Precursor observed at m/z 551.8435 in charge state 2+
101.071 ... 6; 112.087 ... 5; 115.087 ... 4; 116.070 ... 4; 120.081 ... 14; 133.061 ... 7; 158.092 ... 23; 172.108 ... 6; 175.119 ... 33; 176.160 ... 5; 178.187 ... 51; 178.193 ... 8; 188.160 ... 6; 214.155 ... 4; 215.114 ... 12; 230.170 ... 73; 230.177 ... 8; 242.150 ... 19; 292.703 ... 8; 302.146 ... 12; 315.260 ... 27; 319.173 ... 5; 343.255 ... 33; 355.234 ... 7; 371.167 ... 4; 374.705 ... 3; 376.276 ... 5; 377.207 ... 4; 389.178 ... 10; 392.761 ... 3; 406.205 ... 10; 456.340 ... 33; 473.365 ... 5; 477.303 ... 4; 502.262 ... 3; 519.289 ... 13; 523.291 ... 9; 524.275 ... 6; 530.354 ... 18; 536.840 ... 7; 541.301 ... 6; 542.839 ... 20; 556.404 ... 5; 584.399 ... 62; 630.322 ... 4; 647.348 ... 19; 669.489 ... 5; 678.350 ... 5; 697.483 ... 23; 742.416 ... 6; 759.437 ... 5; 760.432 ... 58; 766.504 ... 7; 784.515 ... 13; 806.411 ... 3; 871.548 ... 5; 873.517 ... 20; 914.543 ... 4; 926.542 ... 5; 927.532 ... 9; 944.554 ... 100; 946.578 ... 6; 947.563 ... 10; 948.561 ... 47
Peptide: (+229.16)-IIQISSGR
P(correct): 0.99
Mods: a TMT 6/10/11-plex tag on the N-terminus
Molecular formula: C45[13C]4H88N13[15N]O14
Monoisotopic mass: 1101.6709 Da
From protein: Synaptopodin-2 (SYNPO2, Q9UMS6)
Protein positions: 259-266
Precursor neutral mass: 1101.672 Da
Peak annotations:
101.071 Q immonium
112.087 R-NH3 immonium
158.092 y1-NH3
175.119 y1
214.155 internal IQ-CO
215.114 y2-NH3
230.170 whole tag
242.150 internal IQ
302.146 y3-NH3
315.260 a1
319.173 y3
343.255 b1
355.234 internal IQI
389.178 y4-NH3
406.205 y4
456.340 b2
502.262 y5-NH3
519.289 y5
542.839 precursor-H2O++
556.404 a3
584.399 b3
630.322 y6-NH3
647.348 y6
669.489 a4
697.483 b4
742.416 y7-H2O
760.432 y7
766.504 b5-H2O
784.515 b5
871.548 b6

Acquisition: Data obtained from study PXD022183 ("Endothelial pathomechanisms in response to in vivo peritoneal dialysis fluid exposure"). Organism of origin: Homo sapiens. The digesting enzyme was trypsin. Instrument: Q Exactive; fragmentation: HCD.